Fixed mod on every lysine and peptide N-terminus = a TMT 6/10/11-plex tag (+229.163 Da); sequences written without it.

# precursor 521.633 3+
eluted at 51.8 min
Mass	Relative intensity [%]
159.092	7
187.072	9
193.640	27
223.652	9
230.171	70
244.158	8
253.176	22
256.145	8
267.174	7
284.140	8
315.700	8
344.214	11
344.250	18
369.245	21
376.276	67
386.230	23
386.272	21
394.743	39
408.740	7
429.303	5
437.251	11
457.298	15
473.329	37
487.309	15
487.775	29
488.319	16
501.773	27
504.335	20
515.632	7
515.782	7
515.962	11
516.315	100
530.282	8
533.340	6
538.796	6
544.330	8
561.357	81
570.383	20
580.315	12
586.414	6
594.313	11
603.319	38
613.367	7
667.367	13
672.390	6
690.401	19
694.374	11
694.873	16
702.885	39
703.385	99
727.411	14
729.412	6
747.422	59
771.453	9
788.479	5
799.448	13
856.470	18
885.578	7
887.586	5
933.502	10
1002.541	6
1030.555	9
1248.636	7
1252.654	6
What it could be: {"RFPWGEGQK": "99%"}
Molecular formula: C67[13C]8H113N17[15N]2O17
Monoisotopic mass: 1561.8771 Da
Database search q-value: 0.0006
From protein: Levy, isoform A (levy, Q9W1N3)
Taxon: Drosophila melanogaster
Neutral mass: 1561.877 Da
Annotated peaks:
- W immonium, 159.092
- GE internal, 187.072
- b1^2, 193.640
- cleaved tag, 230.171
- y2-NH3^2, 244.158
- PW-CO internal, 256.145
- b2^2, 267.174
- PW internal, 284.140
- b3^2, 315.700
- y1, 376.276
- b1, 386.272
- b4^2, 408.740
- b5^2, 437.251
- y2-NH3, 487.309
- b6^2, 501.773
- y2, 504.335
- parent-H2O^3, 515.632
- y7^2, 515.782
- parent-NH3^3, 515.962
- b2-NH3, 516.315
- b7^2, 530.282
- b2, 533.340
- y3-NH3, 544.330
- y3, 561.357
- y8-H2O^2, 580.315
- b8^2, 594.313
- b3-NH3, 613.367
- y4-H2O, 672.390
- y4, 690.401
- y5-H2O, 729.412
- y5, 747.422
- b4-NH3, 799.448
- b5-NH3, 856.470
- y6, 933.502
- b6, 1002.541
- y7, 1030.555

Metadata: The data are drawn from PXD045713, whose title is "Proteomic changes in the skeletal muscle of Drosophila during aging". In terms of species, the sample is from Drosophila melanogaster. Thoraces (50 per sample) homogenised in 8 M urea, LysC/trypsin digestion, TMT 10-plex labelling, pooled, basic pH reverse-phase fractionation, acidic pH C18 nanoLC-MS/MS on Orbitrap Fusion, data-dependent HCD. Sample conditions: run type: fraction series; strain: w1118; material: thorax (skeletal muscle), male; mixed conditions: age 1 week and 8 weeks; fraction: 7. Enzymatic digestion was performed using trypsin. The fragmentation method was HCD, and the measurements were made on Orbitrap Fusion.